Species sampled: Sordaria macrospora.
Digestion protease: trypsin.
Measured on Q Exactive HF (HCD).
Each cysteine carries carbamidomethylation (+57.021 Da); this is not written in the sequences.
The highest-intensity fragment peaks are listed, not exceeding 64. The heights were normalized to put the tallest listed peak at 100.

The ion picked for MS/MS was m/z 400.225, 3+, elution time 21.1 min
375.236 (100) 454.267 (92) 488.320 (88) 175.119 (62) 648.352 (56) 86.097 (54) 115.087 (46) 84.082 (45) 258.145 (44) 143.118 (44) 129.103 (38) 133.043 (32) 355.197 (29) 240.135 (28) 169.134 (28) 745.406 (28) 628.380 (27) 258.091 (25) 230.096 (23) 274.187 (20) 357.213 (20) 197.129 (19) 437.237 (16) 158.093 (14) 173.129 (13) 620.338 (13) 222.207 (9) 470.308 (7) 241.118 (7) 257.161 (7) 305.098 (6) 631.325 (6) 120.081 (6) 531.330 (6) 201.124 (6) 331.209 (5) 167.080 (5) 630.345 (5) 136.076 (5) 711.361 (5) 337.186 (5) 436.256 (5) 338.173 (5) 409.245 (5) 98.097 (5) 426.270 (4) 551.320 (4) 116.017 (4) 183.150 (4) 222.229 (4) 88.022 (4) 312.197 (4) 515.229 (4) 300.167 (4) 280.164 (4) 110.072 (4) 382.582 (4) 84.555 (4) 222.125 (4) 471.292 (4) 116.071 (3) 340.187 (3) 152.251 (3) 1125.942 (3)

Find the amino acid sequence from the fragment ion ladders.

The 3+ precursor at m/z 400.225 corresponds to a neutral mass of 1197.653 Da.

y-ion ladder, read starting at the C-terminus, from H2O plus a proton (19.018):
y1 175.119: +156.101 = R
y2 274.187: +99.068 = V
y3 375.236: +101.049 = T
y4 488.320: +113.084 = L/I
y5 648.352: +160.032 = C(+57.02)
y6 745.406: +97.054 = P
Gap from the last y ion to MH+: 453.25 = residues left unassigned

b ions read from the N-terminal end; the starting point is a proton (1.007):
b2 258.145: +257.138 = possibly E + K, or R + T (order not shown)
b3 355.197: +97.052 = P
b4 454.267: +99.070 = V
b5 551.320: +97.053 = P

From these steps alone: <gap 257.138>PVPCLTVR. Each L may be isoleucine.

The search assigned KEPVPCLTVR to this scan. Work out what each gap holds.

257.138 Da is KE, whose residues add up to 257.138.
Calculated mass 1197.654 Da; observed 1197.653 Da.

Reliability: 99%
Explained peaks: y1 at 175.119 | y2 at 274.187 | y3 at 375.236 | y4 at 488.320 | y5 at 648.352 | y6 at 745.406 | b2 at 258.145 | b3 at 355.197 | b4 at 454.267 | b5 at 551.320 | y1-NH3 at 158.093 | y2-NH3 at 257.161 | y4-H2O at 470.308 | y4-NH3 at 471.292 | y5-H2O at 630.345 | y5-NH3 at 631.325 | b2-H2O at 240.135 | b2-NH3 at 241.118 | b3-H2O at 337.186 | b3-NH3 at 338.173 | b4-H2O at 436.256 | b4-NH3 at 437.237 | a4 at 426.270 | int PV-CO at 169.134 | int TV-CO at 173.129 | int PV at 197.129 | int TV at 201.124 | int PC-CO at 230.096 | int PC at 258.091 | imm K-NH3 at 84.082 | imm L/I at 86.097 | imm C(cam) at 133.043